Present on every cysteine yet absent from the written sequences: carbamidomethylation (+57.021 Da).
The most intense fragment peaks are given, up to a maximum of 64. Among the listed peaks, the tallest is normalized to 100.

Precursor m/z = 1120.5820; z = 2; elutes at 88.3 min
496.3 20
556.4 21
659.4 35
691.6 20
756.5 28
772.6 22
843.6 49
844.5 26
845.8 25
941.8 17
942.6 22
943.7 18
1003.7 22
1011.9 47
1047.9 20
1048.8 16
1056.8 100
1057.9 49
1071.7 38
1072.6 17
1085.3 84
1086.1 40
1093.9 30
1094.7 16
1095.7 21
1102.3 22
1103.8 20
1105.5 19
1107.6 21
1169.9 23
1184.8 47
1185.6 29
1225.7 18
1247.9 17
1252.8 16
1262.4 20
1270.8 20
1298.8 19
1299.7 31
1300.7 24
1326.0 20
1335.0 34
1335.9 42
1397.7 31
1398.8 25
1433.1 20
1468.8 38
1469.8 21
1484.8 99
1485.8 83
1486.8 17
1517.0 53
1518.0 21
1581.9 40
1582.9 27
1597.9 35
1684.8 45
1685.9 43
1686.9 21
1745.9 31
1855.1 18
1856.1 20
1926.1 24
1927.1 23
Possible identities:
1. KWAGLSIGQDIEVALYSFDK (confidence 0.99)
PTMs: none
Molecular formula: C104H158N24O31
Calculated mass: 2239.1525 Da
Intensity explained: 59%
Cleavages seen: 13 of 19
Protein: Vesicle-fusing ATPase (Nsf, P46460)
Neutral mass: 2239.149 Da
Assigned peaks: y_19^2 or b_10 at 1056.8 | y_13 at 1484.8 | y_13 M+1 at 1485.8 | y_7 at 843.6 | y_10 at 1184.8 | y_15 at 1684.8 | y_15 M+1 at 1685.9 | b_15 at 1581.9 | y_9 at 1071.7 | b_14 at 1468.8 | y_14 at 1597.9 | y_5 at 659.4 | b_13 at 1397.7 | y_11 at 1299.7 | y_10 M+1 at 1185.6 | b_7 at 756.5 | b_15 M+1 at 1582.9 | y_7 M+1 at 844.5 | b_13 M+1 at 1398.8 | y_11 M+1 at 1300.7 | y_18 at 1926.1 | y_18 M+1 at 1927.1 | b_11 at 1169.9 | y_6 at 772.6 | y_8 at 942.6 | b_14 M+1 at 1469.8 | b_5 at 556.4 | y_4 at 496.3 | y_17 M+1 at 1856.1 | b_19^2 or y_19-H2O^2 at 1047.9 | b_12 at 1298.8 | y_17 at 1855.1 | b_9 at 941.8 | y_9 M+1 at 1072.6

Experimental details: The sample was obtained from Mus musculus. Sample conditions: run type: fraction series; material: brain; extract: whole proteome, in-gel tryptic digest; fraction: 6. The peptides come from proteins digested with trypsin. MS2 spectra: CID, acquired on LTQ Orbitrap. Fragment tolerance: 0.5 m/z.